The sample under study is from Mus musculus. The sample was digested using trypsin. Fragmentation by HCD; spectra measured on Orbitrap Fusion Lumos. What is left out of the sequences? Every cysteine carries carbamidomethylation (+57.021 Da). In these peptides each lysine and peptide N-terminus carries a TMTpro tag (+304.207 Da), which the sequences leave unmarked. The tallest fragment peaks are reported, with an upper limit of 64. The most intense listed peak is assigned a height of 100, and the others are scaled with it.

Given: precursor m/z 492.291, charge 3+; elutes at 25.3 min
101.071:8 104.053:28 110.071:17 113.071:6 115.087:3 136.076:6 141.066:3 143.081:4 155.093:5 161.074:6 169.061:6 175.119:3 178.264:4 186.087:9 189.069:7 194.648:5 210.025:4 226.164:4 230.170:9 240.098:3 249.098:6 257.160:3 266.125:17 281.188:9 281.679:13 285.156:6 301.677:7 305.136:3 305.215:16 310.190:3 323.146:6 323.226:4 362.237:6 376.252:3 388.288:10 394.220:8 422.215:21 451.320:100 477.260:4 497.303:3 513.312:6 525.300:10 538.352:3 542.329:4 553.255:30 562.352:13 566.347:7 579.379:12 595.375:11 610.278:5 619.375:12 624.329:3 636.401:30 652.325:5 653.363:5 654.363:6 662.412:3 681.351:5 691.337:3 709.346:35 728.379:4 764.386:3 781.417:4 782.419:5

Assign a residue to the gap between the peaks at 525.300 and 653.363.
The interval measures 128.063 and matches glutamine (Q), residue mass 128.059.

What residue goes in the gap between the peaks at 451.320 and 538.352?
The two peaks differ by 87.032; this matches serine (S), residue mass 87.032.

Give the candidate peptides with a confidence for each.
GYQQVGSK
Reliability: very strong, 99%

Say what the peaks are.
| m/z | ion |
|---|---|
| 101.071 | immonium Q |
| 136.076 | immonium Y |
| 226.164 | y1++ |
| 285.156 | internal-QVG |
| 305.215 | cleaved tag |
| 362.237 | b1+ |
| 451.320 | y1+ |
| 497.303 | a2+ |
| 525.300 | b2+ |
| 538.352 | y2+ |
| 595.375 | y3+ |
| 653.363 | b3+ |
| 764.386 | b4-NH3+ |
| 781.417 | b4+ |

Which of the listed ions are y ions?
y1, y2 and y3.

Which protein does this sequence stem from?
Protein disulfide isomerase Creld1 (Creld1, Q91XD7), residues 295 to 302.

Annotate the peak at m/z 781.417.
m/z 781.417 is due to b4+, that is, the first 4 residues (GYQQ), charge 1+.

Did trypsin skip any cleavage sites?
The peptide contains none.